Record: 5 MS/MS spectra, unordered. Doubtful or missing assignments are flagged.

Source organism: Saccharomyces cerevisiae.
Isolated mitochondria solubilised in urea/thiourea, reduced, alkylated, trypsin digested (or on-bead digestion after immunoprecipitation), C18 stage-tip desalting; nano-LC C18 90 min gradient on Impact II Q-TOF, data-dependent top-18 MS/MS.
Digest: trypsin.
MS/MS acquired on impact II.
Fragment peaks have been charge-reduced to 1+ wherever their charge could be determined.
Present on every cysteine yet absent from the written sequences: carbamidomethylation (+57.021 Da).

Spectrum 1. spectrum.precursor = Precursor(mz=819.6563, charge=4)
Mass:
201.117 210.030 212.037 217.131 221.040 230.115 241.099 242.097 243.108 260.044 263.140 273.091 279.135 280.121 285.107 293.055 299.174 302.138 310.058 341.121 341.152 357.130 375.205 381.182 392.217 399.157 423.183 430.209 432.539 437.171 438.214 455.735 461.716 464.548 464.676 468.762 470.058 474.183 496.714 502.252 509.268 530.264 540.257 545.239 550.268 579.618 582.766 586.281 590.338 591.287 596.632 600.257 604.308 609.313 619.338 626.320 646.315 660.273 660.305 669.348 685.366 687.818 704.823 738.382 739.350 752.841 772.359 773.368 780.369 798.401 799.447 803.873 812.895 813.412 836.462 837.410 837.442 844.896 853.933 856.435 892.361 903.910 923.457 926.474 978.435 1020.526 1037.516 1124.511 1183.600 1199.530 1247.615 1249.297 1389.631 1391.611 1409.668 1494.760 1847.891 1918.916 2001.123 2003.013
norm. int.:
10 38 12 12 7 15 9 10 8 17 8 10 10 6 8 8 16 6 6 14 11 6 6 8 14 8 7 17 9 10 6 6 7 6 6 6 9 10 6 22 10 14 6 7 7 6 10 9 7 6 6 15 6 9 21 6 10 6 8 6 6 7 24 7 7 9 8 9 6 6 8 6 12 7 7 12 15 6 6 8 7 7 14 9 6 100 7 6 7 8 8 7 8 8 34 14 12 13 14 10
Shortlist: {"GVPFSFKDISNQEDITNISYPSSSDSVLTK": "60%"}
Precursor neutral mass: 3274.596 Da
Peak labels: 375.21 is y7(2+), 923.46 is y9, 1020.53 is y10, 1183.60 is y11, 856.44 is y16(2+), 502.25 is y10-17(2+)

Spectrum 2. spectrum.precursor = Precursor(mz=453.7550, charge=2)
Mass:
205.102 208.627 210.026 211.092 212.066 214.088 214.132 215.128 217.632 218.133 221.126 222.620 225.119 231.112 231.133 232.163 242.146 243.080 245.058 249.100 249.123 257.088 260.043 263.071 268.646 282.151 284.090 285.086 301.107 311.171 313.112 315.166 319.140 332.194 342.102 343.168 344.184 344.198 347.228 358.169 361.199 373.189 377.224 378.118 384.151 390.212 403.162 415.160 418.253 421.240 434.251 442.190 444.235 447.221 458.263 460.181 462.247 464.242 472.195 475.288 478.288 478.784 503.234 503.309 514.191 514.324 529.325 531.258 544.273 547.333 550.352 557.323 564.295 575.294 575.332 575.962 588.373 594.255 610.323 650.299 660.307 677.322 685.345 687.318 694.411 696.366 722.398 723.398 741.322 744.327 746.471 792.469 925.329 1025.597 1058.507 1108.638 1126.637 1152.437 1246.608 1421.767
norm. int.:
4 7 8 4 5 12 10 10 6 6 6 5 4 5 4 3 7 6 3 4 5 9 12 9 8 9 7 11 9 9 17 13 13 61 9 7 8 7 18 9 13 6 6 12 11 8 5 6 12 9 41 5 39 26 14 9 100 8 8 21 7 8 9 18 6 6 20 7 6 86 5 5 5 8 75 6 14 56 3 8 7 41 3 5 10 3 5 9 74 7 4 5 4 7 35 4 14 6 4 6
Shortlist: {"NGFIQSLK": "65%"}
Precursor neutral mass: 905.495 Da
Peak labels: 347.23 is y3, 475.29 is y4, 588.37 is y5, 792.47 is y7, 319.14 is b3, 458.26 is y4-17

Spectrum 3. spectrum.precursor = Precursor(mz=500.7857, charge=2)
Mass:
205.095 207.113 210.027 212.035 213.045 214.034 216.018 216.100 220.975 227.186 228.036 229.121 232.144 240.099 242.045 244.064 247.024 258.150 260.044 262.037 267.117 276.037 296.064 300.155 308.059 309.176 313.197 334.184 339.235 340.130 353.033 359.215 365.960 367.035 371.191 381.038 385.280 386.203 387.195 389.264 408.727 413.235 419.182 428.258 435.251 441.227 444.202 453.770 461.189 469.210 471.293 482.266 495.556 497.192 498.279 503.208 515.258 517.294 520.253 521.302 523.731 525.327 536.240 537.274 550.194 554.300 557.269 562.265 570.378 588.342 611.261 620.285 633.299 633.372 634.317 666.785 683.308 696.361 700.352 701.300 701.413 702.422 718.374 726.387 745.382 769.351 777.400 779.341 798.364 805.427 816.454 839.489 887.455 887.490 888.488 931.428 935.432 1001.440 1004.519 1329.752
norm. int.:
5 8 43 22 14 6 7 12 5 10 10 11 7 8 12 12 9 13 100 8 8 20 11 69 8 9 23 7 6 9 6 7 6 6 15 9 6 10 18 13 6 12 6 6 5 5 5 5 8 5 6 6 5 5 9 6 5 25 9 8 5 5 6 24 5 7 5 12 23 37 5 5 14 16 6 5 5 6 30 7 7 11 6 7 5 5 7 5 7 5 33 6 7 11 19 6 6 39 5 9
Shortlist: {"IADLALQEK": "65%"}
Precursor neutral mass: 999.557 Da
Peak labels: 517.29 is y4, 588.34 is y5, 701.41 is y6, 816.45 is y7, 408.73 is y7(2+), 887.49 is y8, 300.16 is b3, 413.24 is b4, 386.20 is y3-18, 387.20 is y3-17

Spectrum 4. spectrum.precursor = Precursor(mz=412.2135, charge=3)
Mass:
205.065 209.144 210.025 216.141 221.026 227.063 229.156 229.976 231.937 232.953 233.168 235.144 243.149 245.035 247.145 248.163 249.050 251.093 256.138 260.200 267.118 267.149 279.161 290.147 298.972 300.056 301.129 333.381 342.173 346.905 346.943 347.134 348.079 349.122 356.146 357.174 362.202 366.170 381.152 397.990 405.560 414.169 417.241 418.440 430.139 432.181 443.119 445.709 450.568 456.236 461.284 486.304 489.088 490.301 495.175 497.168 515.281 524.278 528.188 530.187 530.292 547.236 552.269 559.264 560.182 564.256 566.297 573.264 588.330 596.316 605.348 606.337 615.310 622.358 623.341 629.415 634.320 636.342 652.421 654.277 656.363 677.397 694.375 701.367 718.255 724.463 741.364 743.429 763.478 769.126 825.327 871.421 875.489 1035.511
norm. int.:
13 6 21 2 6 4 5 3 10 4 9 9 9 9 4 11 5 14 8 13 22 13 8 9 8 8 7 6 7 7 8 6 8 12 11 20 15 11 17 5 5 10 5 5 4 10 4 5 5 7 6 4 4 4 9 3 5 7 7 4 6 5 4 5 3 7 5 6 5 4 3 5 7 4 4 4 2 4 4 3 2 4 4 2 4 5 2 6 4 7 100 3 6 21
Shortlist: no peptide assigned
Precursor neutral mass: 1233.619 Da

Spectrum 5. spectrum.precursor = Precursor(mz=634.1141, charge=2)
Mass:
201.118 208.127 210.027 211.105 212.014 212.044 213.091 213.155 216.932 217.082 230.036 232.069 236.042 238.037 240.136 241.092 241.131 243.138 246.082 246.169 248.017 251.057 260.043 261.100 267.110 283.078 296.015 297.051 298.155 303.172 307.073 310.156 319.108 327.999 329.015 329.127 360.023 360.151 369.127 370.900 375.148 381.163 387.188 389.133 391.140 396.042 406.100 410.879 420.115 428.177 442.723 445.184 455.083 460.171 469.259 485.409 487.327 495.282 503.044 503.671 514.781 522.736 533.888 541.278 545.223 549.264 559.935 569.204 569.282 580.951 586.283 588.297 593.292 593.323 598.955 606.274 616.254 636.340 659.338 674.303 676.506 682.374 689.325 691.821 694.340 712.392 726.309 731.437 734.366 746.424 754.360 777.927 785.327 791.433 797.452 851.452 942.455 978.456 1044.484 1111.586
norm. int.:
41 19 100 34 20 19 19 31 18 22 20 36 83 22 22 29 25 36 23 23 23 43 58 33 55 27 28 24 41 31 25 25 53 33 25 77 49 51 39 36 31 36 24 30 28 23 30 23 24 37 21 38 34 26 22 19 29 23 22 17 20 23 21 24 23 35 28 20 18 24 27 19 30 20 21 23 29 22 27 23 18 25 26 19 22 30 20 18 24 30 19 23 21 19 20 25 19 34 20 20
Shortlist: unknown
Precursor neutral mass: 1266.214 Da